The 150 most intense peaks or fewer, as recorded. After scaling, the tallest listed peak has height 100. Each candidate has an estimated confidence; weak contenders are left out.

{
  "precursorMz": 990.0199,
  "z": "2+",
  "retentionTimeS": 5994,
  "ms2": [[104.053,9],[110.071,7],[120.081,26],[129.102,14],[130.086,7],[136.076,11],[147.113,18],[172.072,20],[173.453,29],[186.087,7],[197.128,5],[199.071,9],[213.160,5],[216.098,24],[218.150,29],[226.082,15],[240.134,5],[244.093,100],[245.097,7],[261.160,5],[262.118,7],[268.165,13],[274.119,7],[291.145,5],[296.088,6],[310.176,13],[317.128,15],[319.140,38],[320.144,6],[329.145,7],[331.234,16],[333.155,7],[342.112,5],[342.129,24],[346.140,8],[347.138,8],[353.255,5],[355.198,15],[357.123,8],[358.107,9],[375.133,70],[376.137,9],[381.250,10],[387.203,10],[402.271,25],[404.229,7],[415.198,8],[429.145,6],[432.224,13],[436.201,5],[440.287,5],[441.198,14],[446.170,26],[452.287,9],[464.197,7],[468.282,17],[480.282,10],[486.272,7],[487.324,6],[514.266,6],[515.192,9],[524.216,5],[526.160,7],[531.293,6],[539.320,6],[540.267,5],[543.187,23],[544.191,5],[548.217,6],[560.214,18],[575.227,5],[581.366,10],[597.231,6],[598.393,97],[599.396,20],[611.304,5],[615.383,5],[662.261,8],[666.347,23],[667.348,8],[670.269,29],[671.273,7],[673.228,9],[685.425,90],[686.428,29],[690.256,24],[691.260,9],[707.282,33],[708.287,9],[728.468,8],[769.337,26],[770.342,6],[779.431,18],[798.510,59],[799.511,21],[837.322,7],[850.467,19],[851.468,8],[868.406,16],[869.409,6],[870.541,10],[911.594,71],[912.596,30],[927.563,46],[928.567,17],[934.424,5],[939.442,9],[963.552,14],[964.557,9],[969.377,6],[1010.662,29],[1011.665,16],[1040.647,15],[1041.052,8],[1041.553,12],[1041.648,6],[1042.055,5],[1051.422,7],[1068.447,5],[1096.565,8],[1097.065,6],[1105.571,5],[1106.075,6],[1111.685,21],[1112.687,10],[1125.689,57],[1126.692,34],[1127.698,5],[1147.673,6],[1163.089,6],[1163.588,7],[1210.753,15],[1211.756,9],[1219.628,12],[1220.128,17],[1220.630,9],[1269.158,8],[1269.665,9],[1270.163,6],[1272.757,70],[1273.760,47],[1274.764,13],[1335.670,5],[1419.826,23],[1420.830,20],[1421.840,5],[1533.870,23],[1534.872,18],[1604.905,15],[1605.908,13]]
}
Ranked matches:
1. NEMANFFDVLLSPVAIAK, probability 99%
Mods: none; Chemical formula: C91H143N21O26S; Explained intensity: 63%; Backbone bonds with an ion: 15 of 17; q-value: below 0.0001; From protein: Cytochrome d ubiquinol oxidase subunit I (cydA, A0AA86DYU3); Species: Sulfurospirillum multivorans; Stretches of unproven order: N1-E2, P13-V14
Annotated peaks: 244.093 is b2 | 598.393 is y6 | 685.425 is y7 | 911.594 is y9 | 375.133 is b3 | 1272.757 is y12 | 798.510 is y8 | 1125.689 is y11 | 1273.760 is y12 isotope | 1126.692 is y11 isotope | 707.282 is b6 | 912.596 is y9 isotope | 686.428 is y7 isotope | 218.150 is y2 | 1010.662 is y10 | 446.170 is b4 | 120.081 is imm(F) | 402.271 is y4 | 690.256 is b6-NH3 | 216.098 is a2 | 1419.826 is y13 | 543.187 is b5-NH3 | 1533.870 is y14 | 799.511 is y8 isotope | 1420.830 is y13 isotope | 599.396 is y6 isotope | 560.214 is b5 | 147.113 is y1 | 1534.872 is y14 isotope | 1011.665 is y10 isotope | 331.234 is y3 | 226.082 is b2-H2O | 317.128 is internal MAN | 1604.905 is y15 | 355.198 is internal SPVA | 129.102 is y1-H2O | 1274.764 is y12 2nd isotope | 1605.908 is y15 isotope | 268.165 is internal PVA | 381.250 is internal PVAI | 581.366 is y6-NH3 | 104.053 is imm(M) | 376.137 is b3 isotope | 452.287 is internal PVAIA | 358.107 is b3-NH3 | 708.287 is b6 isotope | 691.260 is b6-NH3 isotope | 357.123 is b3-H2O | 347.138 is a3 | 333.155 is internal ANF | 262.118 is internal NF | 245.097 is b2 isotope | 186.087 is internal AN | 130.086 is y1-NH3 | 837.322 is b7-NH3 | 1051.422 is b9-NH3 | 464.197 is internal MANF | 429.145 is b4-NH3 | 969.377 is b8 | 1068.447 is b9 | 1127.698 is y11 2nd isotope | 544.191 is b5-NH3 isotope | 197.128 is internal PV | 213.160 is internal VL | 524.216 is internal NFFD | 1421.840 is y13 2nd isotope

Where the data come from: The study's record names Sulfurospirillum multivorans and Sulfurospirillum cavolei NBRC 109482. Conditions of this sample: material: cells; extract: crude extract, short SDS gel cleanup. The protease here was trypsin. Mass spectrometer: Orbitrap Fusion. Fragmentation method: HCD.